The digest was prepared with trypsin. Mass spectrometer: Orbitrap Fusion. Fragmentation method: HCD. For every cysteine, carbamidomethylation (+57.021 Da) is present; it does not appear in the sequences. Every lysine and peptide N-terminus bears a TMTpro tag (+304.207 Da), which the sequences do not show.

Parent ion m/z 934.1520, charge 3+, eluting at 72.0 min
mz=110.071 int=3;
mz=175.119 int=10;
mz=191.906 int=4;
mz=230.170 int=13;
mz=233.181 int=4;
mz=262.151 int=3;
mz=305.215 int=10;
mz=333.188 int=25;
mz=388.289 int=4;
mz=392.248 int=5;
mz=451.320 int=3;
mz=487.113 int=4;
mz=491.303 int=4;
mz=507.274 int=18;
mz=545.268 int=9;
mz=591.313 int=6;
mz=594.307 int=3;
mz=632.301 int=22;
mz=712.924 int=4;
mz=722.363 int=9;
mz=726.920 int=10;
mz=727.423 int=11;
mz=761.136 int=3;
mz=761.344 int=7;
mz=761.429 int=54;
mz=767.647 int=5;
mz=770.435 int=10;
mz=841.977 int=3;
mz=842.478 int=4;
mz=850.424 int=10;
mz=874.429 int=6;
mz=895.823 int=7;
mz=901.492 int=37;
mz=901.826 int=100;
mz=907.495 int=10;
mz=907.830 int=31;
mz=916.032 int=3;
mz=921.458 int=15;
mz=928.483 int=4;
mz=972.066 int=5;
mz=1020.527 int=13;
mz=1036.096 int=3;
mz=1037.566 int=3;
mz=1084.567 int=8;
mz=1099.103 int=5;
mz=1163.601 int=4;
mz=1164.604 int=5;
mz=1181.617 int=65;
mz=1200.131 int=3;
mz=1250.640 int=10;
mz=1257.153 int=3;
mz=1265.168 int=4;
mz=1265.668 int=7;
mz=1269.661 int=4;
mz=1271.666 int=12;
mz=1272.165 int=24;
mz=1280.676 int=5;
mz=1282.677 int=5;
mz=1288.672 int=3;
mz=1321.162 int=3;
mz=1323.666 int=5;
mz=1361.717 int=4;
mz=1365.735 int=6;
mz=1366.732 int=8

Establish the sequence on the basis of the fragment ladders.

The precursor m/z of 934.1520 at charge 3+ translates to a neutral mass of 2799.434 Da.

y series (read from the C-terminus; start 19.018, water plus a proton):
y1 175.119: +156.101 = R
y2 262.151: +87.032 = S
y3 333.188: +71.037 = A
y5 545.268: +212.080 = a mass that would fit D + P
y6 632.301: +87.033 = S
y7 761.344: +129.043 = E
y8 874.429: +113.085 = L/I
y10 1084.567: +210.138 = a mass that would fit L/I + P
y11 1181.617: +97.050 = P
Step from the final y ion to the whole peptide (MH+): 1618.82 = an unread stretch

b series, reading in from the N-terminus, initial value a proton (1.007):
b1 392.248: +391.241 = S with the terminal +304.21
b2 507.274: +115.026 = D
b3 594.307: +87.033 = S
b4 722.363: +128.056 = Q
b5 850.424: +128.061 = Q
b6 921.458: +71.034 = A
b7 1020.527: +99.069 = V

The complement of y 1181.617 lies 599.30 from b 1020.527: an unread stretch

Sequence with mass gaps: SDSQQAV[gap 599.30]P[gap 210.138]LES[gap 212.080]ASR. Any L could be I.

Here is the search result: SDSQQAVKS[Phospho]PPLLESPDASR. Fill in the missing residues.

599.30 Da is K[TMTpro]S[Phospho], whose residues add up to 599.300.
210.138 Da is PL, whose residues add up to 210.137.
212.080 Da is PD, whose residues add up to 212.080.
Calculated mass 2799.430 Da; observed 2799.434 Da.

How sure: 99%
Peak annotations: 175.119 y1, 262.151 y2, 305.215 whole tag, 333.188 y3, 392.248 b1, 507.274 b2, 545.268 y5, 591.313 y11++, 594.307 b3, 632.301 y6, 722.363 b4, 726.920 b8++, 727.423 b8++ iso1, 761.344 y7, 761.429 b9-H3PO4++, 841.977 y13-H3PO4++, 842.478 y13-H3PO4++ iso1, 850.424 b5, 874.429 y8, 901.492 p-H3PO4+++, 901.826 p-H3PO4+++ iso1, 921.458 b6, 928.483 p-NH3+++, 1020.527 b7, 1036.096 b14-H3PO4++, 1084.567 y10, 1163.601 y11-H2O, 1164.604 y11-H2O iso1, 1181.617 y11, 1250.640 y12-H3PO4